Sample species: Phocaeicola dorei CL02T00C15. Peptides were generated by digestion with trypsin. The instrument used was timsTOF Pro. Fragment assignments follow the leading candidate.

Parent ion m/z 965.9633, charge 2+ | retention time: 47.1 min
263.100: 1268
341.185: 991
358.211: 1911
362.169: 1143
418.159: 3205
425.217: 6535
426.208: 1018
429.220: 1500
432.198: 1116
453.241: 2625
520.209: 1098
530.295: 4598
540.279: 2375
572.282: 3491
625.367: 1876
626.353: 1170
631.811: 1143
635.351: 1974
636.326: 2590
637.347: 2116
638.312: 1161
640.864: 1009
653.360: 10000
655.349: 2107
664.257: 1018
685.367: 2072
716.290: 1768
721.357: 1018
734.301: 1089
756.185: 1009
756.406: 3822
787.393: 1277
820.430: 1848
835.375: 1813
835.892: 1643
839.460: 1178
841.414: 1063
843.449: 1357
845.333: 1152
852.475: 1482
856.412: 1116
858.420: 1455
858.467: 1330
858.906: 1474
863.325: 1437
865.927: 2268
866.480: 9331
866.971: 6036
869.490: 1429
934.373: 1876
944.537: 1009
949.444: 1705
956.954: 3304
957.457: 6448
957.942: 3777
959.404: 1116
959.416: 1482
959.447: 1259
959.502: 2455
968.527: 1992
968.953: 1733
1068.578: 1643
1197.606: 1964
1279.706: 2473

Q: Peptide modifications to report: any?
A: No.

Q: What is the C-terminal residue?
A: R, that is, arginine.

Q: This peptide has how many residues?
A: The peptide is 18 residues long.

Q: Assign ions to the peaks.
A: b4 at 418.159 | y3 at 425.217 | y4 at 572.282 | y5 at 685.367 | b8-H2O at 716.290 | b8 at 734.301 | y6 at 756.406 | b9-H2O at 845.333 | y7-NH3 at 852.475 | y16-H2O++ at 856.412 | b9 at 863.325 | y7 at 869.490 | b10 at 934.373 | parent-H2O++ at 956.954 | parent-NH3++ at 957.457 | y9 at 1068.578 | y10 at 1197.606

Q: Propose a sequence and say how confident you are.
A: SNTDTGSAEAQIALFSYR
Certainty: 0.99